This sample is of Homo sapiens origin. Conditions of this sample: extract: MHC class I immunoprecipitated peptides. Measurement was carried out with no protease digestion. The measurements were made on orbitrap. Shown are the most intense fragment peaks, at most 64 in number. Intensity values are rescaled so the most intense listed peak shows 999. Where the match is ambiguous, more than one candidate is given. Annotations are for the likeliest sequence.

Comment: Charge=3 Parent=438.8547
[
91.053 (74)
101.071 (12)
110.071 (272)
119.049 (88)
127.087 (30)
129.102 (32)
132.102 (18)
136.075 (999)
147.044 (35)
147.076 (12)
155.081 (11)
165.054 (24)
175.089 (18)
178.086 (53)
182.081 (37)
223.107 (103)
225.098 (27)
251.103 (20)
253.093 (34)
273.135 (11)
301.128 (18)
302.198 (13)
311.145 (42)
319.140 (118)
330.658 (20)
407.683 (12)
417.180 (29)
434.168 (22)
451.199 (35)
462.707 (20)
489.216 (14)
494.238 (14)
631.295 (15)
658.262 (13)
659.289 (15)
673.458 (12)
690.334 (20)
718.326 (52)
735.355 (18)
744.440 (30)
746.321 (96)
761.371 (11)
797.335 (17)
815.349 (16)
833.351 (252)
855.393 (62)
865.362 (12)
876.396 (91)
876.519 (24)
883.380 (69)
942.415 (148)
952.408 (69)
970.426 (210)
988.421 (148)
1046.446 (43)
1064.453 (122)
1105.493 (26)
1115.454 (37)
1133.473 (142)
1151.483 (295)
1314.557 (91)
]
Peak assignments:
182.081: y(1) +Y
319.140: y(2) +H
434.168: y(3) +D
658.262: y(5) +SH
407.683: y(6)^2+ +R
489.216: y(7)^2+ +Y
1064.453: y(8) +S
1151.483: y(9) +S
251.103: b(2) +YS
1133.473: b(9)
301.128: y(2)-H2O
797.335: y(6)-NH3
1046.446: y(8)-H2O
1115.454: b(9)-H2O
223.107: a(2)
1314.557: prec
225.098: int SH
253.093: int HD
494.238: int SSYR
110.071: imm(H)
136.075: imm(Y)
Proposed sequence: YSSYRSHDHY 99%
Monoisotopic mass: 1313.5425 Da
Backbone bonds with an ion: 8 of 9
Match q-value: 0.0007
Protein's organism: Homo sapiens
Measured neutral mass: 1313.542 Da
Stretches of unproven order: S6-H7